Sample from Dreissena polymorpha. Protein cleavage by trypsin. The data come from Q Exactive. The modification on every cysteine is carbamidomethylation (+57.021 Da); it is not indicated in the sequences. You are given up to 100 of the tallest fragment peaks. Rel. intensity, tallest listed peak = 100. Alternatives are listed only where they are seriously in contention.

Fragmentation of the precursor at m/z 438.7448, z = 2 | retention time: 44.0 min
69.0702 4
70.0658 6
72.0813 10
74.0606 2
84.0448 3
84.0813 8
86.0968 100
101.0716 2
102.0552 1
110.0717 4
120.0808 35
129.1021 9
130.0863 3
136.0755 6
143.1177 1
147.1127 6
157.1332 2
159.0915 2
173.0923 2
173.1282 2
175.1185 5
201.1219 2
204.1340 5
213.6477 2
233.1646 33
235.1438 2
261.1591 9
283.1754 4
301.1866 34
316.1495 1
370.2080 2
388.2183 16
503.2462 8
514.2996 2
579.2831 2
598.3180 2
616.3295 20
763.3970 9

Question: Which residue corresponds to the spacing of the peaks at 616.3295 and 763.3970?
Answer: Spacing 147.0675 -> phenylalanine (F), residue mass 147.0684.

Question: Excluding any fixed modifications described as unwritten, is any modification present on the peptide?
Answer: No, none to report.

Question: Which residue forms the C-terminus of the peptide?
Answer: K, lysine.

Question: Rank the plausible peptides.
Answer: IFLDSPGK (prob. 99%)

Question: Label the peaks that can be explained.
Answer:
ion	m/z
y1	147.1127
y2	204.1340
y3	301.1866
y4	388.2183
y5	503.2462
y6	616.3295
y7	763.3970
b2	261.1591
y1-H2O	129.1021
y1-NH3	130.0863
y3-H2O	283.1754
y4-H2O	370.2080
y6-H2O	598.3180
a2	233.1646
int. LDS	316.1495
immonium P	70.0658
immonium K-NH3	84.0813
immonium L/I	86.0968
immonium F	120.0808